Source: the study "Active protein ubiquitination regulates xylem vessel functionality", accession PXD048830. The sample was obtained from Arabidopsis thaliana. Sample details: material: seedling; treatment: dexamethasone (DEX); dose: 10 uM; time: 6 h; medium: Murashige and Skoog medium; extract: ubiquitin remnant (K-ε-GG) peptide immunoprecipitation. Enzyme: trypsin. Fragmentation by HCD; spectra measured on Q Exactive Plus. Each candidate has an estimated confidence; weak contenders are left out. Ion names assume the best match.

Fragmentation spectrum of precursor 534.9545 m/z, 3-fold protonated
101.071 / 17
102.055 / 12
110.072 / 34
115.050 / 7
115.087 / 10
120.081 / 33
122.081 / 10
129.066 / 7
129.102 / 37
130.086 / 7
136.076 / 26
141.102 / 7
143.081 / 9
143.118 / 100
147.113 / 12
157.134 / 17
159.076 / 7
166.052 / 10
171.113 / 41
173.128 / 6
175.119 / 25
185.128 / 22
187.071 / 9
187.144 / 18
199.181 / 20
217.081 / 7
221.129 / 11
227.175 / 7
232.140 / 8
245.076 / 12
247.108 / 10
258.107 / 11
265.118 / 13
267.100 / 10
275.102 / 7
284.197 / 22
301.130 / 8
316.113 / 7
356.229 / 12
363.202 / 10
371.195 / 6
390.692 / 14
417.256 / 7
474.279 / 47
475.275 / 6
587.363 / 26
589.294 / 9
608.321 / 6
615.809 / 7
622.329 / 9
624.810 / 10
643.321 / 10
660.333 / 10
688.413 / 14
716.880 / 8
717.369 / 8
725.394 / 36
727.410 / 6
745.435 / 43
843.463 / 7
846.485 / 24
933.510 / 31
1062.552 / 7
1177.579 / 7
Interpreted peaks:
102.055: imm E
115.087: int(AA-CO)
143.081: int(AA)
143.118: a2
157.134: int(LA-CO)
159.076: int(TG)
171.113: b2
175.119: y1
185.128: int(LA)
187.071: int(AD)
199.181: int(IL-CO)
217.081: int(ES)
227.175: int(IL)
245.076: int(DE)
258.107: int(AAD)
284.197: b3
316.113: int(ADE)
371.195: int(LAAD)
417.256: y2
474.279: y3
587.363: y4
589.294: y10(2+)
615.809: y11-H2O(2+)
624.810: y11(2+)
660.333: y12(2+)
688.413: y5
716.880: y13(2+)
745.435: y6
846.485: y7
933.510: y8
1062.552: y9
1177.579: y10
Best candidate: GILAADESTGTIGK[+114.0429]R 99%
Mods: a diglycine remnant of ubiquitin on K14; Elemental formula: C66H115N21O25; Calculated mass: 1601.8373 Da; Explained intensity: 58%; Order taken from the database: G1-I2